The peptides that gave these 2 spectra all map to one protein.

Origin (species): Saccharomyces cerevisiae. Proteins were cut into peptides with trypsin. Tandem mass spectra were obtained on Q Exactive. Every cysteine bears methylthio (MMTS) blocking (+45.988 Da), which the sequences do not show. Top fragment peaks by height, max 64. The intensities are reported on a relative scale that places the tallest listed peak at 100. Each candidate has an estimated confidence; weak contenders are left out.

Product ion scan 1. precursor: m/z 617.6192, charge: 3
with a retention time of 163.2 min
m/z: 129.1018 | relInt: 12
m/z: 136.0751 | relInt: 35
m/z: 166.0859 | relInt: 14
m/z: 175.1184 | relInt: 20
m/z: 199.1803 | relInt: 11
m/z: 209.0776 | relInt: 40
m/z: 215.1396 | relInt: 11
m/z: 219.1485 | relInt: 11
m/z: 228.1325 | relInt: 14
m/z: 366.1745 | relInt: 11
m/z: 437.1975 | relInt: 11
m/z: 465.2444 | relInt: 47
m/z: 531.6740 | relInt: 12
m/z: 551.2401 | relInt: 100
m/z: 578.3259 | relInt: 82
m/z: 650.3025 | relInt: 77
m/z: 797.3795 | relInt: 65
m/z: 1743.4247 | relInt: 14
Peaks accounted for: y1 at 175.1184; y3 at 437.1975; y4 at 551.2401; y5 at 650.3025; y6 at 797.3795; b4 at 465.2444; b5 at 578.3259; internal-NL at 228.1325; internal-DIH at 366.1745
Possible peptides: {"VDIHIPCTEFVNLCR": "99%"}

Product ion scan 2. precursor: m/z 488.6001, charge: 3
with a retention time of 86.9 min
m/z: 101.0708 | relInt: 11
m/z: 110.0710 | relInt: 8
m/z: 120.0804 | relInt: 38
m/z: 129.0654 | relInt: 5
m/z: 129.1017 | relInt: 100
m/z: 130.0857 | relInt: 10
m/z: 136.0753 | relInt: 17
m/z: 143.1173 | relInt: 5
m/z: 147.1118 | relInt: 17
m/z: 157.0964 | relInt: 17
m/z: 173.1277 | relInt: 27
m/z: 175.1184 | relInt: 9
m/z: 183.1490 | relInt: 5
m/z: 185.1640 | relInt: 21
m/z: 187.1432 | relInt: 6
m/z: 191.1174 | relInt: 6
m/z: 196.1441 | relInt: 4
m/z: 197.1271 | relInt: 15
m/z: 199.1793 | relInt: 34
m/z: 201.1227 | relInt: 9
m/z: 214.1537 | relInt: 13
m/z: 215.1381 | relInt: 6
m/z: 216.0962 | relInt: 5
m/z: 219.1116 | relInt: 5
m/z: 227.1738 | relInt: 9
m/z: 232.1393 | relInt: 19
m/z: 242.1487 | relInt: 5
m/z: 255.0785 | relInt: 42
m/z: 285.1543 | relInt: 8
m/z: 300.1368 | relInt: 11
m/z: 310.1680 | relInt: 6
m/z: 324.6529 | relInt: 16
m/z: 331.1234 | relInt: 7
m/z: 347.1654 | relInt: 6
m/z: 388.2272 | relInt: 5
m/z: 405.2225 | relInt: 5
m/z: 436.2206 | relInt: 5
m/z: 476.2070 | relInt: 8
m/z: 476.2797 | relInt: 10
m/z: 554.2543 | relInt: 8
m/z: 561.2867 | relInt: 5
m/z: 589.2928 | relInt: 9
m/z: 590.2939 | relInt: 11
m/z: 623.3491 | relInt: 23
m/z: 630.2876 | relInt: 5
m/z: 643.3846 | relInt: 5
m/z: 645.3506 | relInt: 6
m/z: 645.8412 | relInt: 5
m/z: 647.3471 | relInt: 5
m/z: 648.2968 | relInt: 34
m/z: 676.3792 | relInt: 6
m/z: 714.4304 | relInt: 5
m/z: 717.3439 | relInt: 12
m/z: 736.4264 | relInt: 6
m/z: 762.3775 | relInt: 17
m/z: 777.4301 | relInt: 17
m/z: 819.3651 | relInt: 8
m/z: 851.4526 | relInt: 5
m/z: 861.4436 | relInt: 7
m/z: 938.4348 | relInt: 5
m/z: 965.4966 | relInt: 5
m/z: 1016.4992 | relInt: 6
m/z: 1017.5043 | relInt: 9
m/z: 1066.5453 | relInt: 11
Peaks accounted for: y1 at 147.1118; y4 at 476.2797; y5 at 623.3491; y6 at 736.4264; y7 at 851.4526; y8 at 965.4966; y9 at 1066.5453; b2 at 157.0964; b3 at 285.1543; y1-NH3 at 130.0857; y11-H2O++ at 645.3506; y11-NH3++ at 645.8412; a2 at 129.1017; internal-TND at 331.1234; imm Q at 101.0708; imm F at 120.0804
Possible peptides: {"GVQITNDIFSNKK": "99%"}

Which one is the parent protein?
Poly(A) polymerase (PAP1, P29468).

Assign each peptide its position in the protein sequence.
GVQITNDIFSNKK (331-343), VDIHIPCTEFVNLCR (479-493).

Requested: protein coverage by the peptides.
In residues: 28 of 568, or 5%.